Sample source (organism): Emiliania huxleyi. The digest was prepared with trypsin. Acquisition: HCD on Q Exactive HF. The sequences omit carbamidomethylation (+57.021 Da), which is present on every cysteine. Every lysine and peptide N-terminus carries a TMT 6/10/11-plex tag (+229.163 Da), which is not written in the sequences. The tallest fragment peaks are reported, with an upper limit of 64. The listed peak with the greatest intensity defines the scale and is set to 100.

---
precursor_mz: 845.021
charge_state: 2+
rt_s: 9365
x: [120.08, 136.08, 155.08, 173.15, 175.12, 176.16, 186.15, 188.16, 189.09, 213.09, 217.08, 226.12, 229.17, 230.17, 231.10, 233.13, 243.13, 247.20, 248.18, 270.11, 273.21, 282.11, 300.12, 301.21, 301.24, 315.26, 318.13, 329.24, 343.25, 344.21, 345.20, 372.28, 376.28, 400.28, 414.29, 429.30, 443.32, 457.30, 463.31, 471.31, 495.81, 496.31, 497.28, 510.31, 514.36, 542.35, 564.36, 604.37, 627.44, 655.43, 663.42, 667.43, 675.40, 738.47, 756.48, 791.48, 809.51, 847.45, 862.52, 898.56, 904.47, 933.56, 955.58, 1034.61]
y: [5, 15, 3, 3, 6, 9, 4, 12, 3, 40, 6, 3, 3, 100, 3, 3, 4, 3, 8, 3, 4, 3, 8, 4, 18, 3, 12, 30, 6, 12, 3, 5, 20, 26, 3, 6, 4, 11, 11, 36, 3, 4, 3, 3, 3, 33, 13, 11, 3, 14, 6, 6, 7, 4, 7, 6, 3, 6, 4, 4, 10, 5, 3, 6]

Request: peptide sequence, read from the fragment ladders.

Taking the precursor at m/z 845.021 with its charge of 2+, we get a neutral mass of 1688.027 Da.

In the y series, reading runs from the C-terminus and begins at water plus a proton (19.018):
y1 376.28: +357.26 = K(+229.16)
y2 463.31: +87.03 = S
y3 564.36: +101.05 = T
y4 663.42: +99.06 = V
y 791.48: +128.06 = maybe Q, or A + G; order not shown
y 862.52: +71.04 = A
y 933.56: +71.04 = A
y 1034.61: +101.05 = T
From the end of the y ladder to the whole peptide (MH+): 654.42 = a gap (residues unknown)

The b ions, taken from the N-terminus, build up from a proton (1.007):
b1 329.24: +328.23 = V with the terminal +229.16
b2 400.28: +71.04 = A
b3 471.31: +71.03 = A
b4 542.35: +71.04 = A
b5 655.43: +113.08 = L/I
b6 756.48: +101.05 = T
b8 898.56: +142.08 = perhaps A + A
b9 955.58: +57.02 = G

From b 955.58, y 663.42 and the neutral mass: 71.04 = A

Assigned peptide VAAAITAAGAVTSK, theoretical mass 1688.024 Da. The steps do not tell L from I, so the letters chosen there are not shown by the ladders.

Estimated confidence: 0.99
Labelled peaks:
230.17	tag ion
471.31	b3
542.35	b4
329.24	b1
400.28	b2
376.28	y1
301.24	a1
655.43	b5
564.36	y3
463.31	y2
756.48	b6
791.48	y6
1034.61	y9
663.42	y4
372.28	a2
933.56	y8
862.52	y7
898.56	b8
443.32	a3
738.47	b6-H2O
627.44	a5
514.36	a4
809.51	b7-H2O
955.58	b9
189.09	TS internal